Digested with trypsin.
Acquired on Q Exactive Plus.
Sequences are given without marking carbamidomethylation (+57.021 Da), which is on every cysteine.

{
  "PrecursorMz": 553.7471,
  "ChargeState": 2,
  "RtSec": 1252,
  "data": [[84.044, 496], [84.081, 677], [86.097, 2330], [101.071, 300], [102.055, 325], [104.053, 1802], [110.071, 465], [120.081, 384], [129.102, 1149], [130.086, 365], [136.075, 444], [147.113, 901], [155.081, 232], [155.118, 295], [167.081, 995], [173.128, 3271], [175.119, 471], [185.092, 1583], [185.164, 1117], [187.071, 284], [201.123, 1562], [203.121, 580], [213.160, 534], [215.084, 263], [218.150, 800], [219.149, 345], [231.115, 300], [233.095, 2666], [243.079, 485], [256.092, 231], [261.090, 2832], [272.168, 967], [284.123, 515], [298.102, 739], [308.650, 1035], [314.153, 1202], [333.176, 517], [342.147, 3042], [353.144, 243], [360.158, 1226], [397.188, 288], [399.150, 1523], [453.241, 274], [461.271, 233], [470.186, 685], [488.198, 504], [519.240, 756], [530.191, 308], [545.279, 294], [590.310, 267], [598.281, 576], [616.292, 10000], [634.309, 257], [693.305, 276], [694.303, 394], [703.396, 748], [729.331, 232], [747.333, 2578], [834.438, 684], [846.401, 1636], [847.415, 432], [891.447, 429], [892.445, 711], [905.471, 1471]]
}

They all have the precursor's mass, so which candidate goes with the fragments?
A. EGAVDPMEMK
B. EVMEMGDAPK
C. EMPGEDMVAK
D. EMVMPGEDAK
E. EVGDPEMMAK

(D)

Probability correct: 0.99
Matched peaks: y(1) 147.11, y(2) 218.15, y(3) 333.18, y(5) 519.24, y(6) 616.29, y(6)^2+ 308.65, y(7) 747.33, y(8) 846.40, b(2) 261.09, b(3) 360.16, y(1)-H2O 129.10, y(1)-NH3 130.09, y(2)-NH3 201.12, y(6)-H2O 598.28, b(2)-H2O 243.08, b(3)-H2O 342.15, a(1) 102.06, a(2) 233.10, internal PG 155.08, internal GE 187.07, internal MV-CO 203.12, internal MV 231.12, internal PGE 284.12, internal PGED 399.15, internal PGEDA 470.19, imm(E-H2O) 84.04, imm(K-NH3) 84.08, imm(M) 104.05